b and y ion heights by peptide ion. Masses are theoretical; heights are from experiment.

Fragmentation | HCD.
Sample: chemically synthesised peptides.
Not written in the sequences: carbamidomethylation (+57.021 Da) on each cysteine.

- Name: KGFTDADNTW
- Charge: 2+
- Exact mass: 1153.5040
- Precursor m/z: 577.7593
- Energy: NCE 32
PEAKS
186.124  3% = b2
205.097  100% = y1
306.145  31% = y2
333.192  13% = b3
434.240  11% = b4
475.714  10% = b9++
549.267  27% = b5
620.304  26% = b6
721.279  2% = y6
735.331  63% = b7
822.326  2% = y7
849.374  67% = b8
950.421  57% = b9
END

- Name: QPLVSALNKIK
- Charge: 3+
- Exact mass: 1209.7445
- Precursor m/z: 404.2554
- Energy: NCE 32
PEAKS
147.113  46% = y1
226.119  36% = b2
251.671  4% = y4++
260.197  27% = y2
308.213  19% = y5++
339.203  20% = b3
343.732  19% = y6++
387.248  41% = y7++
388.292  25% = y3
436.782  16% = y8++
493.324  4% = y9++
502.335  100% = y4
532.827  3% = b10++
596.340  3% = b6
615.419  69% = y5
686.456  32% = y6
773.488  79% = y7
872.556  8% = y8
END

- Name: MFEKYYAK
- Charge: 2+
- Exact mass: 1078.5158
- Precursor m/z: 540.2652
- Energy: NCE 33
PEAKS
147.113  100% = y1
218.150  36% = y2
279.116  44% = b2
336.689  5% = y5++
381.213  43% = y3
401.211  3% = y6++
408.159  13% = b3
467.212  9% = b7++
474.745  58% = y7++
536.254  8% = b4
544.277  48% = y4
672.372  46% = y5
699.317  12% = b5
801.414  79% = y6
862.380  7% = b6
933.417  6% = b7
948.483  62% = y7
END

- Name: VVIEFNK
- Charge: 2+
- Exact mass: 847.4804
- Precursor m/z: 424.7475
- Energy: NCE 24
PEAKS
147.113  8% = y1
199.144  35% = b2
261.156  6% = y2
312.228  1% = b3
325.679  6% = y5++
375.213  3% = y6++
408.224  12% = y3
441.271  1% = b4
537.267  16% = y4
588.339  1% = b5
650.351  100% = y5
702.382  2% = b6
749.419  17% = y6
END

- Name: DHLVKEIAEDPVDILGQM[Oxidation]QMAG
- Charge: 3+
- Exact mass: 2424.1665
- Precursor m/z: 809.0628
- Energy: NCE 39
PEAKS
127.050  3% = b2++
147.076  20% = y2
253.093  100% = b2
278.117  6% = y3
366.177  81% = b3
453.756  4% = b8++
465.246  44% = b4
518.277  18% = b9++
575.791  28% = b10++
624.317  15% = b11++
673.851  15% = b12++
722.383  24% = b6
731.365  53% = b13++
787.907  6% = b14++
835.467  20% = b7
906.504  12% = b8
1035.547  14% = b9
1150.574  21% = b10
END

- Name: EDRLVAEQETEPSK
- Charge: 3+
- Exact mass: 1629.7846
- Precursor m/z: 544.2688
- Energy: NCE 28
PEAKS
147.113  43% = y1
234.145  12% = y2
245.077  10% = b2
331.198  70% = y3
342.687  10% = b6++
407.209  24% = b7++
409.698  15% = y7++
460.240  20% = y4
471.238  15% = b8++
509.738  13% = y9++
514.262  22% = b4
535.759  100% = b9++
561.288  72% = y5
613.330  62% = b5
684.367  53% = b6
690.330  62% = y6
813.410  58% = b7
818.389  42% = y7
941.469  22% = b8
END

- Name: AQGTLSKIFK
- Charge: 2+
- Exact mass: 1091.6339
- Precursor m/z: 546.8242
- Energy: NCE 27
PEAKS
147.113  15% = y1
200.103  32% = b2
257.124  7% = b3
294.181  7% = y2
358.172  3% = b4
447.276  16% = y8++
511.306  11% = y9++
535.360  4% = y4
622.392  10% = y5
735.476  14% = y6
799.467  7% = b8
836.524  11% = y7
893.545  100% = y8
946.536  9% = b9
END

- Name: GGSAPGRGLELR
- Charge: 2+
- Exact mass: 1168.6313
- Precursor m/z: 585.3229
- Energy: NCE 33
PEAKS
115.050  1% = b2
175.119  35% = y1
202.082  16% = b3
273.119  5% = b4
288.203  100% = y2
370.172  1% = b5
372.230  1% = y6++
417.246  2% = y3
441.725  1% = b10++
449.267  12% = y8++
484.785  4% = y9++
528.301  3% = y10++
530.330  1% = y4
556.812  1% = y11++
583.295  6% = b7
587.351  12% = y5
640.316  1% = b8
753.400  4% = b9
800.474  1% = y7
882.443  82% = b10
897.526  3% = y8
968.564  2% = y9
995.527  15% = b11
END

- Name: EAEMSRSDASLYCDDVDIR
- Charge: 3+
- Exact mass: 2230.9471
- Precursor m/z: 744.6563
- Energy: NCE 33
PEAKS
175.119  43% = y1
288.203  100% = y2
330.130  8% = b3
403.230  8% = y3
502.298  19% = y4
584.769  7% = y9++
617.325  34% = y5
732.352  65% = y6
842.883  7% = y14++
892.383  99% = y7
906.362  23% = b8
951.920  9% = y16++
1016.441  18% = y17++
1055.446  62% = y8
1064.431  41% = b10
1177.515  32% = b11
END

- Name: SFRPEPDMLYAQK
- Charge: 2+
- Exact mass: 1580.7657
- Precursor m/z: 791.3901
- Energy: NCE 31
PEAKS
147.113  54% = y1
235.108  17% = b2
275.171  36% = y2
346.208  58% = y3
391.209  39% = b3
415.196  4% = b7++
480.716  23% = b8++
509.272  32% = y4
537.258  31% = b9++
617.304  31% = b5
618.790  13% = b10++
622.356  9% = y5
654.308  8% = b11++
674.340  5% = y11++
718.337  3% = b12++
747.874  3% = y12++
753.396  16% = y6
829.384  84% = b7
960.424  70% = b8
965.476  15% = y8
1073.508  100% = b9
1094.519  2% = y9
1191.571  19% = y10
1236.572  54% = b10
1307.609  66% = b11
1435.667  25% = b12
END

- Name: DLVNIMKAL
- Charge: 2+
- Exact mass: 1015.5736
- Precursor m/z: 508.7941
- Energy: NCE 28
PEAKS
132.102  28% = y1
203.139  11% = y2
229.118  100% = b2
328.187  20% = b3
331.234  28% = y3
394.739  9% = y7++
442.230  14% = b4
443.247  3% = b8++
462.274  36% = y4
555.314  11% = b5
575.359  23% = y5
686.354  4% = b6
689.401  68% = y6
788.470  37% = y7
885.486  13% = b8
END